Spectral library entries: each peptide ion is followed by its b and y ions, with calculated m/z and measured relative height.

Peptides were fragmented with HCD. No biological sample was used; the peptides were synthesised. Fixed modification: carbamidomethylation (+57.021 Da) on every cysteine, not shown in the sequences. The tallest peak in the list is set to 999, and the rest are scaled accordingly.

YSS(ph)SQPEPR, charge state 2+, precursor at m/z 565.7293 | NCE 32
175.12 20 y1
249.64 30 y4++
251.10 90 b2
272.17 360 y2
401.21 20 y3
418.10 30 b3
498.27 999 y4
626.33 80 y5
633.19 20 b5
713.36 110 y6
880.36 80 y7
967.39 40 y8

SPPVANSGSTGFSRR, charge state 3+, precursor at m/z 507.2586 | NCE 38
175.12 210 y1
185.09 170 b2
282.14 40 b3
434.23 20 y8++
477.74 70 y9++
534.76 130 y10++
570.28 400 y11++
619.82 290 y12++
622.34 30 y5
653.33 30 b7
668.34 999 y13++
723.39 20 y6
867.44 30 y8
954.48 40 y9
1068.52 20 y10
1139.56 30 y11

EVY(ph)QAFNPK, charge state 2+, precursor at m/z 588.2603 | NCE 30
147.11 220 y1
229.12 90 b2
244.17 999 y2
358.21 490 y3
474.20 70 y7++
505.28 480 y4
523.74 100 y8++
576.31 839 y5
704.37 360 y6
947.40 599 y7

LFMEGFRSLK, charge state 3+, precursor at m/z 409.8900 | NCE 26
147.11 100 y1
260.20 10 y2
261.16 110 b2
347.23 10 y3
354.21 80 y6++
418.73 160 y7++
484.26 999 y8++
503.33 20 y4
557.79 779 y9++
650.40 30 y5
707.42 380 y6
836.46 420 y7
967.50 50 y8
968.47 60 b8

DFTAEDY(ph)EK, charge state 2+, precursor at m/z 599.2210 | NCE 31
147.11 70 y1
263.10 529 b2
276.16 40 y2
364.15 170 b3
417.65 40 y6++
435.19 10 b4
468.17 30 y7++
519.19 210 y3
634.21 460 y4
763.25 460 y5
834.29 959 y6
935.34 999 y7

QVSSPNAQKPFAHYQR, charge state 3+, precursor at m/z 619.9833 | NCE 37
175.12 90 y1
228.13 60 b2
302.15 40 y4++
303.18 30 y2
411.21 100 y6++
459.73 70 y7++
466.24 110 y3
523.78 40 y8++
603.30 140 y4
623.33 30 y10++
674.34 120 y5
680.35 60 y11++
728.88 110 y12++
772.39 30 y13++
815.91 40 y14++
821.41 90 y6
918.46 999 y7
1046.55 140 y8
1174.61 80 y9
1245.65 40 y10
1359.69 20 y11

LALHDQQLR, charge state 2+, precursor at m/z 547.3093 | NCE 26
175.12 70 y1
185.13 280 b2
298.21 90 b3
398.71 999 y6++
435.27 120 b4
455.25 899 y7++
490.77 529 y8++
544.32 240 y4
550.30 120 b5
659.35 509 y5
796.41 410 y6
909.49 110 y7

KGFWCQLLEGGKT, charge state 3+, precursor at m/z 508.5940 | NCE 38
120.07 237 y1
186.12 999 b2
248.16 289 y2
260.14 26 b4++
302.67 26 y6++
305.18 158 y3
333.19 158 b3
340.15 131 b5++
362.20 710 y4
491.25 736 y5
519.27 447 b4
604.33 526 y6
679.30 368 b5
717.41 131 y7
807.36 605 b6
920.44 342 b7
1033.53 26 b8

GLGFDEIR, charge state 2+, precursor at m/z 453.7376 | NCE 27
171.11 340 b2
175.12 50 y1
228.13 100 b3
288.20 120 y2
340.17 30 y5++
417.25 100 y3
425.23 20 y7++
532.27 290 y4
679.34 120 y5
736.36 999 y6

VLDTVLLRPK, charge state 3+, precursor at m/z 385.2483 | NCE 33
147.11 50 y1
213.16 100 b2
244.17 160 y2
313.72 40 y5++
328.19 20 b3
363.26 30 y6++
400.27 150 y3
413.78 30 y7++
429.23 50 b4
471.29 40 y8++
513.35 569 y4
626.43 999 y5
725.50 320 y6
826.55 160 y7
941.58 110 y8

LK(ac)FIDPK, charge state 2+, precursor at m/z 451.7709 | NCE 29
147.11 90 y1
244.17 999 y2
284.20 480 b2
359.19 30 y3
431.27 200 b3
472.28 20 y4
544.35 30 b4
619.34 200 y5
659.38 60 b5
789.45 70 y6

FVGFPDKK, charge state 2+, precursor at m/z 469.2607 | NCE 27
147.11 30 y1
247.14 310 b2
275.21 210 y2
304.17 110 b3
346.19 20 y6++
395.73 70 y7++
451.23 50 b4
487.29 300 y4
634.36 40 y5
663.31 20 b6
691.38 999 y6
790.45 90 y7